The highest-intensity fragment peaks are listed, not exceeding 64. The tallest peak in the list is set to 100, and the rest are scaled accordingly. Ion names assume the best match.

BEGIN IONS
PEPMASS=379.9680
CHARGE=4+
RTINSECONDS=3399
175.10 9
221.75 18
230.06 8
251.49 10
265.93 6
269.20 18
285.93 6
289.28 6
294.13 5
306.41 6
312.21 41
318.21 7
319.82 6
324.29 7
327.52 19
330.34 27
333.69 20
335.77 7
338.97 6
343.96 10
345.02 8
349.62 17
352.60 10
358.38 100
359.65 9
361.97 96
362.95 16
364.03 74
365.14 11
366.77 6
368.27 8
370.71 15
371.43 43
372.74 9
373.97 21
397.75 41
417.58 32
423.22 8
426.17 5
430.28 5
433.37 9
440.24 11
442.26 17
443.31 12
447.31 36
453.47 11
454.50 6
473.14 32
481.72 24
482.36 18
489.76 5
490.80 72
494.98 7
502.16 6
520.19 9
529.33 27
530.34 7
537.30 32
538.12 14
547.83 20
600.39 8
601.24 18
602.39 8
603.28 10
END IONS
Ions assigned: 175.10: y(1), 312.21: y(2), 440.24: y(3), 537.30: y(4), 361.97: y(6)²⁺, 426.17: y(7)²⁺, 494.98: y(8)²⁺, 430.28: b(2), 529.33: b(3), 333.69: b(4)²⁺, 397.75: b(5)²⁺, 447.31: b(6)²⁺, 490.80: b(7)²⁺, 603.28: b(9)²⁺, 294.13: y(2)-H2O, 530.34: b(3) 13C, 538.12: y(4) 13C
What it could be:
1. (+229.16)-VTVHQVSPQHR, almost certain, 99%
Modified residues: a TMT 6/10/11-plex tag on the N-terminus
Elemental formula: C63[13C]4H110N21[15N]O18
Mass error: -2.9 ppm
Matched intensity: 37%
Cleavages seen: 9 of 10
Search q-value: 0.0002
From protein: Regulator of microtubule dynamics protein 2 (Rmdn2, Q498D5)
Taxon: Rattus norvegicus

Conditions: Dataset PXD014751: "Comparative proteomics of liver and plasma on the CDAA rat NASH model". Material from Rattus norvegicus was analysed. The protease used was trypsin. Instrument: Orbitrap Fusion Lumos (fragmentation by CID). Fragment tolerance: 0.5 m/z.